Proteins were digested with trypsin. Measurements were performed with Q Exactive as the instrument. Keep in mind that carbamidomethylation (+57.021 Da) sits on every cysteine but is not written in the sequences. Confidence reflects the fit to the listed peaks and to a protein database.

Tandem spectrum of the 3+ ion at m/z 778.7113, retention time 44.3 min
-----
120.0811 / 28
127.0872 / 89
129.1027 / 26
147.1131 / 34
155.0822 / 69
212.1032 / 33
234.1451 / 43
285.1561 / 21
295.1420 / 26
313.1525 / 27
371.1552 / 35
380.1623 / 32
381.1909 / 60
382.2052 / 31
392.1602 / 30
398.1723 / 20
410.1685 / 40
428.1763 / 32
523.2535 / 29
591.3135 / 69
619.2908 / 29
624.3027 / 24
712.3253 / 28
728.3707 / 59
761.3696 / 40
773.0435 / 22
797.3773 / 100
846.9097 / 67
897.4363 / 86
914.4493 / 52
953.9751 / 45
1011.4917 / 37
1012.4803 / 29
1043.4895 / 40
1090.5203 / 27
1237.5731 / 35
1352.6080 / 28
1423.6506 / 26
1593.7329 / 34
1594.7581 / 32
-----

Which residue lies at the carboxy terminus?
Lysine, written K.

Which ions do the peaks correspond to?
147.1131 (y1), 591.3135 (y7), 728.3707 (y8), 914.4493 (y9), 1043.4895 (y10), 1237.5731 (y12), 619.2908 (y12(2+)), 1352.6080 (y13), 1423.6506 (y14), 712.3253 (y14(2+)), 1593.7329 (y16), 797.3773 (y16(2+)), 846.9097 (y17(2+)), 897.4363 (y18(2+)), 953.9751 (y19(2+)), 1011.4917 (y20(2+)), 1090.5203 (y22(2+)), 155.0822 (b2), 212.1032 (b3), 313.1525 (b4), 428.1763 (b5), 129.1027 (y1-H2O), 295.1420 (b4-H2O), 410.1685 (b5-H2O), 523.2535 (b6-H2O), 624.3027 (b7-H2O), 127.0872 (a2), 285.1561 (a4), 773.0435 (precursor-NH3(3+)), 371.1552 (int. PGTD)

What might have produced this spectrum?
GPGTDLTVGLADGHEWHGGASTAK [99%]

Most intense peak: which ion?
m/z 797.3773 corresponds to y16(2+), i.e. the last 16 residues (GLADGHEWHGGASTAK), charge 2+.

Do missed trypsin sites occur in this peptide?
None present.

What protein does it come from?
PepS, aminopeptidase (pepS, Q57AB6), residues 221 to 244.

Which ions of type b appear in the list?
b2, b3, b4 and b5.